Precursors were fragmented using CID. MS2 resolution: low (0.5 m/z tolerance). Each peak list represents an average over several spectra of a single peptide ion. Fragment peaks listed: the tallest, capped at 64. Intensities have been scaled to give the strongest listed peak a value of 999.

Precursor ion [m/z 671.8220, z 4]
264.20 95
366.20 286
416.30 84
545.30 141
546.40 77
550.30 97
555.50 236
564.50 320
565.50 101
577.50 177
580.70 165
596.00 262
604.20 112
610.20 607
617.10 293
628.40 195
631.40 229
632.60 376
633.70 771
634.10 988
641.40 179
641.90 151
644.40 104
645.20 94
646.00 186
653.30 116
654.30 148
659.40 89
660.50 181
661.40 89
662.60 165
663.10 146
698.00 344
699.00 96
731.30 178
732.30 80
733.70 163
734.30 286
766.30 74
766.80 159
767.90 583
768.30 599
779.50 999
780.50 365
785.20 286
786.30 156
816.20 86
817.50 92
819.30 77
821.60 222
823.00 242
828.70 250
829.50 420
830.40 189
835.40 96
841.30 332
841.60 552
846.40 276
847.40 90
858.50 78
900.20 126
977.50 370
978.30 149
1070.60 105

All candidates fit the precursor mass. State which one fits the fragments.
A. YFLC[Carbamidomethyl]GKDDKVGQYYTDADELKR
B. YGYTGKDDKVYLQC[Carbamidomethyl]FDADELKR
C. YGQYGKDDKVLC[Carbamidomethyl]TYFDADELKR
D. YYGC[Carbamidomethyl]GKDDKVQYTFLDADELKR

Answer: B
For the b and y ions, the match counts are 14 for A, 24 for B, 16 for C and 13 for D.

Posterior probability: 99%
Annotated peaks: y12 2+ 779.50, y15 3+ 634.10, y19 3+ 767.90, b16 2+ 977.50, y11 2+ 698.00, y21 3+ 841.30, b10 2+ 564.50, b3-H2O or y6 2+ 366.20, y18 3+ 734.30, b7 785.20, y7 or b14 2+ 846.40, b11 2+ 646.00, y5 660.50, y10 2+ 641.40, y6 731.30, y9 2+ 577.50, b7 iso1 786.30, y4 545.30, b8 900.20, b6-NH3 653.30, b18 2+ 1070.60, y5 iso1 661.40, y3 416.30, y6 iso1 732.30, b13 2+ 766.30